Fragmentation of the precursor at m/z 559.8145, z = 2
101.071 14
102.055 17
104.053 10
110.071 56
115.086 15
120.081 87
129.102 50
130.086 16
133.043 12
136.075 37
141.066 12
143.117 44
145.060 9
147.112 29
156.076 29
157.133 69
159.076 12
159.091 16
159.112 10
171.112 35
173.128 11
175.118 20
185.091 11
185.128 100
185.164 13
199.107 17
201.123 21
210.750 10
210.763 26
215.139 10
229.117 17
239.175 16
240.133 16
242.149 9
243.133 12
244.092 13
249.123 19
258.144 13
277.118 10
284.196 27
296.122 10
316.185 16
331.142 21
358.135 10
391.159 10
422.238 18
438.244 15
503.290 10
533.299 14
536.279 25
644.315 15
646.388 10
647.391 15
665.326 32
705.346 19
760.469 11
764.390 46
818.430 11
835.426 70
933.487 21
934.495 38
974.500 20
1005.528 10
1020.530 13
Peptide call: LAVAVENFQK
Reliability: near certain
Modifications: none; Chemical formula: C51H83N13O15; Theoretical neutral mass: 1117.6132 Da; Precursor error: +1.2 ppm; Share of listed intensity explained: 47%; Bond coverage: 8 of 9; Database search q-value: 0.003; Source protein: Myosin heavy chain, striated muscle-like isoform X1 (LOC116299520, A0A6P8IE54); Protein positions: 1221-1230; Measured neutral mass: 1117.614 Da; Peptide ends: one end was not made by the enzyme; Order not shown by the fragments: F8-Q9
Fragment annotation: 147.112 [y1], 422.238 [y3], 536.279 [y4], 665.326 [y5], 764.390 [y6], 835.426 [y7], 934.495 [y8], 1005.528 [y9], 185.128 [b2], 284.196 [b3], 129.102 [y1-H2O], 130.086 [y1-NH3], 258.144 [y2-NH3], 157.133 [a2], 242.149 [internal AVA], 391.159 [internal ENF], 101.071 [immonium Q], 102.055 [immonium E], 120.081 [immonium F]

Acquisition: Species of origin: Actinia fragacea. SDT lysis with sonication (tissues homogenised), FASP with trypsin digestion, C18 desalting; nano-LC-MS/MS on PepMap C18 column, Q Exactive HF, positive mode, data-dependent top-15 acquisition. Protease: trypsin. Mass spectrometer: Q Exactive HF. Fragmentation method: HCD.